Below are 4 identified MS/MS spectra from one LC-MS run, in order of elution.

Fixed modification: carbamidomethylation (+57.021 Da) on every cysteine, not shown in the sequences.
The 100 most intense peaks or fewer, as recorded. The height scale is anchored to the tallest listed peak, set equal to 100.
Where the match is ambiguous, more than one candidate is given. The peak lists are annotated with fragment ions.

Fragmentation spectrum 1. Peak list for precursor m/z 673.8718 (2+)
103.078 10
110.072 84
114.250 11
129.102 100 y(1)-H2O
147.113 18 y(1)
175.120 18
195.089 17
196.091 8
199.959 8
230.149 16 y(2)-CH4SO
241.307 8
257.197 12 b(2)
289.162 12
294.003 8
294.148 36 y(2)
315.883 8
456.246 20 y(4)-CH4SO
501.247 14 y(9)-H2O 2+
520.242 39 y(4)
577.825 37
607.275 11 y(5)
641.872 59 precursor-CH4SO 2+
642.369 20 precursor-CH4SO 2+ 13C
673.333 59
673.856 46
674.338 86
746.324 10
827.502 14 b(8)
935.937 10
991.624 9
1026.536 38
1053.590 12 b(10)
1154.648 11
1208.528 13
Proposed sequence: KKAGLELSPEM[+15.9949]K
Assignment confidence: 90%
Could also be: none found
Matched intensity: 42%; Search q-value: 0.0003; Taxon: Homo sapiens; Residues the ladder does not order: A3-L7, P9-E10

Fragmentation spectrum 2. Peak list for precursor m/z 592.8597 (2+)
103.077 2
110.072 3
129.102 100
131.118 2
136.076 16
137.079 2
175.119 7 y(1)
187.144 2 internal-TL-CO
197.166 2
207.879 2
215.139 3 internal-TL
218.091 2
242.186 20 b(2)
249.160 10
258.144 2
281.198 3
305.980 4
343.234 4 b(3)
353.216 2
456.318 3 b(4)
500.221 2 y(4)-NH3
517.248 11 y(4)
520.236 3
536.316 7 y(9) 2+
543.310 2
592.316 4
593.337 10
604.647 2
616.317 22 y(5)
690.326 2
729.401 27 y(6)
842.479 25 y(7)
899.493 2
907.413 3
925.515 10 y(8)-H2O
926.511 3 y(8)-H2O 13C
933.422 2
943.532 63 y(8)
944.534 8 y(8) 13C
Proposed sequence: LKTLLVNNNR
Assignment confidence: 99%
Could also be: none found
Matched intensity: 54%; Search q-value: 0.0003; Taxon: Homo sapiens; Residues the ladder does not order: none

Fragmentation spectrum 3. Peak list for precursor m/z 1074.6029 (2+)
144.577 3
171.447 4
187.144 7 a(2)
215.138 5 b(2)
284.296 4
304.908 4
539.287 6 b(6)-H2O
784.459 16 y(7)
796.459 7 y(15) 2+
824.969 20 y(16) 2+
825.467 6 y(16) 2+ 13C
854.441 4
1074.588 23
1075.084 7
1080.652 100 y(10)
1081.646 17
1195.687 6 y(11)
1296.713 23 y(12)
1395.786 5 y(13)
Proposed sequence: TLLGDGPVVTDPKAPNVVVTR
Assignment confidence: 90%
Could also be: none found
Matched intensity: 75%; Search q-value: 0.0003; Taxon: Homo sapiens; Residues the ladder does not order: T1-L2, L3-D5, P7-V8, P12-A14, P15-R21

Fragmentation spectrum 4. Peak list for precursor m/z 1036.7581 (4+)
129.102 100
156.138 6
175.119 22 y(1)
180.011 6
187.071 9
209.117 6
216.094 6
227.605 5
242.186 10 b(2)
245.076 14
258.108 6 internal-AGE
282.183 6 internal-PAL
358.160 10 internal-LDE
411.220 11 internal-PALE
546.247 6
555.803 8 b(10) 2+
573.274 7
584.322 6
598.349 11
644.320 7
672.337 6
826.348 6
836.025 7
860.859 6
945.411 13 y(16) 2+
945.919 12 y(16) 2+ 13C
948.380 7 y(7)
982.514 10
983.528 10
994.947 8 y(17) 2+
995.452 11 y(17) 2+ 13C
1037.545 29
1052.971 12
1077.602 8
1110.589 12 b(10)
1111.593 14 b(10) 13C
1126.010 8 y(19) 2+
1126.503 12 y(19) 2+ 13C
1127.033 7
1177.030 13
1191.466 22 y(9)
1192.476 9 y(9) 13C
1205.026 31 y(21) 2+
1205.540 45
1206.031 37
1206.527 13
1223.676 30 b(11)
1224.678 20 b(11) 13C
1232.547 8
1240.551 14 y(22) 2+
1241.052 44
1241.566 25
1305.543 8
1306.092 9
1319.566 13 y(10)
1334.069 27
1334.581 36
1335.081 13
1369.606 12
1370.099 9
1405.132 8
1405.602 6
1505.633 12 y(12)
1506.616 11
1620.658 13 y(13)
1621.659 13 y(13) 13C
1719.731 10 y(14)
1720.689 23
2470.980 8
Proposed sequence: LKPALETLDELLAAGEAGTFDVAVVDADKENCSAYYER
Assignment confidence: 90%
Could also be: none found
Matched intensity: 36%; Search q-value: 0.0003; Taxon: Homo sapiens; Residues the ladder does not order: L1-K2, P3-E10, L12-E16, G18-T19, F20-D21, A23-V24, A27-D28, E30-N31, C32-E37

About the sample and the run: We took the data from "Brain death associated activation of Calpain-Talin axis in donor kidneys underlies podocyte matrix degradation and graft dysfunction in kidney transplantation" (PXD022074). The material is from Homo sapiens. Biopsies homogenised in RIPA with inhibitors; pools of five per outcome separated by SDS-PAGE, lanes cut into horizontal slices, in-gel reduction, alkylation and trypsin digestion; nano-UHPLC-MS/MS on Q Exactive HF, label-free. Sample conditions: run type: fraction series; material: kidney cortex biopsy, pooled; fraction: gel slice 18. Proteins were proteolysed with trypsin. Acquisition was done on Q Exactive HF.